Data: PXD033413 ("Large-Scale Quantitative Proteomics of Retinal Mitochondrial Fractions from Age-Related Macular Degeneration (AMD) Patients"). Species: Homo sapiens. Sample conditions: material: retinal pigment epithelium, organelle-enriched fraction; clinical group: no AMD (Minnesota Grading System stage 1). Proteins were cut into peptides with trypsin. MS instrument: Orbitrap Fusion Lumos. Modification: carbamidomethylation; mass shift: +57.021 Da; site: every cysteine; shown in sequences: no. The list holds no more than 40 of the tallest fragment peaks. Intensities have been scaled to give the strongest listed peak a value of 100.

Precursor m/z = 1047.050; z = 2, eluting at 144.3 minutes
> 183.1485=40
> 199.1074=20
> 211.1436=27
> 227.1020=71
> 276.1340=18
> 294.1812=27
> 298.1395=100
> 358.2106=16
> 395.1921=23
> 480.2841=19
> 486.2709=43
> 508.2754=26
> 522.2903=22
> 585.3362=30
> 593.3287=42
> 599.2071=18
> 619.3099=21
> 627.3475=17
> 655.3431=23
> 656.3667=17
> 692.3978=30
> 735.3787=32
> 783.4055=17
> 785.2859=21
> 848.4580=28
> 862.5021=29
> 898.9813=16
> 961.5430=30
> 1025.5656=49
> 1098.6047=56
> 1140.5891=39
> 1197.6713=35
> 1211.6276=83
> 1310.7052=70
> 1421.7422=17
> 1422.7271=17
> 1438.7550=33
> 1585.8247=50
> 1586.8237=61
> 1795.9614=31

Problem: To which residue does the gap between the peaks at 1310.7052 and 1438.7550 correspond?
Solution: The gap comes to 128.0498. The residue that fits is glutamine (Q), residue mass 128.0586.

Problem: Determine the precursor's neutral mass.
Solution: Computed: 2092.085 Da. Method: (m/z − 1.00728) × 2.

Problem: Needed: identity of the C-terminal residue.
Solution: Lysine, K.

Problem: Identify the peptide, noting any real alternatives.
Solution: PEAPIFQVADYGIVADLFK (very high, 99%)

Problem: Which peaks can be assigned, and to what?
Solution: {"183.1485": "int(PI-CO)", "199.1074": "a_2", "211.1436": "int(PI)", "227.1020": "b_2", "276.1340": "int(FQ)", "294.1812": "y_2", "298.1395": "b_3", "358.2106": "int(PIF)", "395.1921": "b_4", "480.2841": "a_5", "486.2709": "int(PIFQ)", "508.2754": "b_5", "522.2903": "y_4", "585.3362": "int(PIFQV)", "593.3287": "y_5", "627.3475": "a_6", "655.3431": "b_6", "692.3978": "y_6", "783.4055": "b_7", "862.5021": "y_8", "1025.5656": "y_9", "1140.5891": "y_10", "1211.6276": "y_11", "1310.7052": "y_12", "1421.7422": "y_13-NH3", "1438.7550": "y_13", "1585.8247": "y_14", "1586.8237": "y_14 iso1", "1795.9614": "y_16"}